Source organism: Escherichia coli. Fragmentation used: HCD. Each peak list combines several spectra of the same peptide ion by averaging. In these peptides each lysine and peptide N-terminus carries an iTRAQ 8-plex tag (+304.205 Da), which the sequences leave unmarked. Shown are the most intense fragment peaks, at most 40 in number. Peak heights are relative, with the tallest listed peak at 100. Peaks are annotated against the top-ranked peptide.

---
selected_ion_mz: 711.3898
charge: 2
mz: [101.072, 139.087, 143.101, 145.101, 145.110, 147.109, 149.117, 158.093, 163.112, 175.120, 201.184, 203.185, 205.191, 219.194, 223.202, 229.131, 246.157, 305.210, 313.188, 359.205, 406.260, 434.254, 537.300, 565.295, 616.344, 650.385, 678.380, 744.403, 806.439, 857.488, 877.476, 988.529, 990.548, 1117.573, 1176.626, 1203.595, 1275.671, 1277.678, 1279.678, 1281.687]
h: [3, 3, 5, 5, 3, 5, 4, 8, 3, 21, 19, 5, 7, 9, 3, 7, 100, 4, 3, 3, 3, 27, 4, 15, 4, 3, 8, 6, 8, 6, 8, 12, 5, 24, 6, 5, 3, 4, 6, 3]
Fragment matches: y1 +R = 175.12; y2 +A = 246.16; y6 = 616.34; y7 +Q = 744.40; y8 +I = 857.49; y9 +M = 988.53; b1 +E = 434.25; b2 +M = 565.30; b3 +I = 678.38; b4 +Q = 806.44; b5 +A = 877.48; b6 +L = 990.55; b8 +AD = 1176.63; y1-NH3 = 158.09; y2-NH3 = 229.13; a1 = 406.26; a2 = 537.30; a3 = 650.39; IQA internal = 313.19; immonium Q = 101.07; tag ion = 305.21
Top candidate: EMIQALADAR
Assignment confidence: 99%
Molecular formula: C53[13C]7H104N17[15N]O19S | Matched intensity: 69% | Protein's organism: Escherichia coli | Residues the ladder does not order: A7-D8